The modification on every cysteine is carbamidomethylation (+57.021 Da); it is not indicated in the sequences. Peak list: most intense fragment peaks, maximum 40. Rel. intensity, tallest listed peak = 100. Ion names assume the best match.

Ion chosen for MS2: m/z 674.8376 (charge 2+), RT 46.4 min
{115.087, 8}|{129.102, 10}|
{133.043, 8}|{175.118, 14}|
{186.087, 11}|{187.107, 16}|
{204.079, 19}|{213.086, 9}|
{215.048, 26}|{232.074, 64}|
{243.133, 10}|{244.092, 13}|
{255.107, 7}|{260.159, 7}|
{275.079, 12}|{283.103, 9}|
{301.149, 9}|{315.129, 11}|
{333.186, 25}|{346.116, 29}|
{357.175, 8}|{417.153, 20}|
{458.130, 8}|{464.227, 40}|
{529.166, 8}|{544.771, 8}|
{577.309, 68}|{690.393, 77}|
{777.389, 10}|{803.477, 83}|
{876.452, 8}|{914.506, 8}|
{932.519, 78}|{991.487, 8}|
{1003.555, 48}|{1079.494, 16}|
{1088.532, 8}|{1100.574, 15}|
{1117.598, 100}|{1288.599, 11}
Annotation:
m/z 175.118: y1
m/z 333.186: y3
m/z 464.227: y4
m/z 577.309: y5
m/z 690.393: y6
m/z 803.477: y7
m/z 932.519: y8
m/z 1003.555: y9
m/z 1117.598: y10
m/z 232.074: b2
m/z 346.116: b3
m/z 417.153: b4
m/z 914.506: y8-H2O
m/z 1100.574: y10-NH3
m/z 529.166: b5-NH3
m/z 204.079: a2
m/z 186.087: NA internal
m/z 243.133: EL internal
m/z 275.079: CN internal
m/z 315.129: NAE internal
m/z 133.043: imm C(cam)
Best candidate: ACNAELIIMGTR
Match probability: 99%
Modified residues: only the fixed ones; Error: -2.4 ppm; Matched intensity: 79%; Observed mass: 1347.661 Da; Order taken from the database: A1-C2, G10-T11

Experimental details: This sample is of Actinia fragacea origin. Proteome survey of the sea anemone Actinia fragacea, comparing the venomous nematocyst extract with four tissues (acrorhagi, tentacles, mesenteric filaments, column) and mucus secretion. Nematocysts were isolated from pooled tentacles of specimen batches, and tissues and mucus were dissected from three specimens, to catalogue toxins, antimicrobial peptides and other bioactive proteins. Sample details: extract: SDT buffer protein extract, trypsin digest. The protease used was trypsin. MS2 spectra: HCD, acquired on Q Exactive HF.